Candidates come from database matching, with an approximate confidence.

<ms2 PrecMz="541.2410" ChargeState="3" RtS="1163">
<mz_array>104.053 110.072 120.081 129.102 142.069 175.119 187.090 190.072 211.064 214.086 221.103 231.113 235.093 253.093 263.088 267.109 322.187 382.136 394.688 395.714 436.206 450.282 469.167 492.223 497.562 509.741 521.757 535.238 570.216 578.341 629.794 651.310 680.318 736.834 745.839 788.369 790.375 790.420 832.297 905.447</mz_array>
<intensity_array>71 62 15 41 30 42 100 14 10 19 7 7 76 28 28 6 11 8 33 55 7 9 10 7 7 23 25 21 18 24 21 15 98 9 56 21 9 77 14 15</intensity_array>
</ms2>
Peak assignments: 104.05 Imm-M, 110.07 Imm-H, 120.08 Imm-F, 175.12 y1, 235.09 a2, 253.09 int. HD, 263.09 b2, 267.11 int. EH, 382.14 int. EHD, 395.71 y6++, 450.28 y3, 469.17 int. SEHD, 497.56 y12+++, 521.76 y8++, 535.24 precursor-H2O+++, 578.34 y4, 629.79 y10++, 680.32 y11++, 736.83 y12-H2O++, 745.84 y12++, 790.42 y6, 832.30 b7, 905.45 y7
Possible identities: {"MMTSEHDPDQFKR": "99%"}
Mods: none | Molecular formula: C67H104N20O23S2 | Calculated monoisotopic mass: 1620.7025 Da | Precursor error: -0.8 ppm | Intensity explained: 68% | Taxon: Bacillus subtilis | Neutral mass: 1620.701 Da | Residues whose order the peaks leave open: S4-E5, P8-D9, F11-K12

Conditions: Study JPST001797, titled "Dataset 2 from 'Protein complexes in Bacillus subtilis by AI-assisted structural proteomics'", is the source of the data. The sample was obtained from Bacillus subtilis subsp. subtilis str. 168. Conditions of this sample: strain: 168; material: cell debris (insoluble fraction); treatment: in-cell crosslinking with DSSO; fraction: SCX 14. The proteins were cleaved with trypsin. The instrument used was Q Exactive HF.